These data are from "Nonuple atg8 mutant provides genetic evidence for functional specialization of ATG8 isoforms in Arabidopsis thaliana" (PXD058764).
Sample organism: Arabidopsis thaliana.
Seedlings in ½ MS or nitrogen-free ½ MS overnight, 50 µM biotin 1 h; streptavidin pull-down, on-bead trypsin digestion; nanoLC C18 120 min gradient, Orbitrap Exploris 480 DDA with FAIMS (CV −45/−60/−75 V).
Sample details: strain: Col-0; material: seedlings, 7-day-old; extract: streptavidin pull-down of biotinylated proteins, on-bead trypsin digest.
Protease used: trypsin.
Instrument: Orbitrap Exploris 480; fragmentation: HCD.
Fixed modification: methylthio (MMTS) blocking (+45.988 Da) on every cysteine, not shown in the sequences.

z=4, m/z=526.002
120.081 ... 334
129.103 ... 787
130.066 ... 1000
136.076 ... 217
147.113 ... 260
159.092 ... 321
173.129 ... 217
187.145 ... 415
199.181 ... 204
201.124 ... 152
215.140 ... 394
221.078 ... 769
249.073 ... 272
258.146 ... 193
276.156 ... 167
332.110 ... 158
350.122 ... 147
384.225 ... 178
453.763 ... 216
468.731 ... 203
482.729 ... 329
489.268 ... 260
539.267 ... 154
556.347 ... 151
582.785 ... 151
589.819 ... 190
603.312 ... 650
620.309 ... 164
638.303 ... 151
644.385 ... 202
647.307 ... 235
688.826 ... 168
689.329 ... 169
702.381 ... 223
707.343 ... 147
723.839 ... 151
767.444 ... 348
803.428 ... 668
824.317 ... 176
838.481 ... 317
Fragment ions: 147.113 = y1 +K | 276.156 = y2 +E | 489.268 = y4 +NV | 620.309 = y5 +M | 707.343 = y6 +S | 482.729 = b8++ | 539.267 = b9++ +L | 582.785 = b10++ +S | 647.307 = b11++ +E | 129.103 = y1-H2O | 258.146 = y2-H2O | 689.329 = y6-H2O | 638.303 = b11-H2O++ | 688.826 = b12-H2O++ | 215.140 = a2
Peptide: LEDRPSEHLSETSMNVEK
Conf.: 99%
Modifications: none
Formula: C86H141N25O34S
Theoretical neutral mass: 2099.9793 Da
Matched intensity: 32%
Bonds covered: 9 of 17
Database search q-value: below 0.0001
Measured neutral mass: 2099.979 Da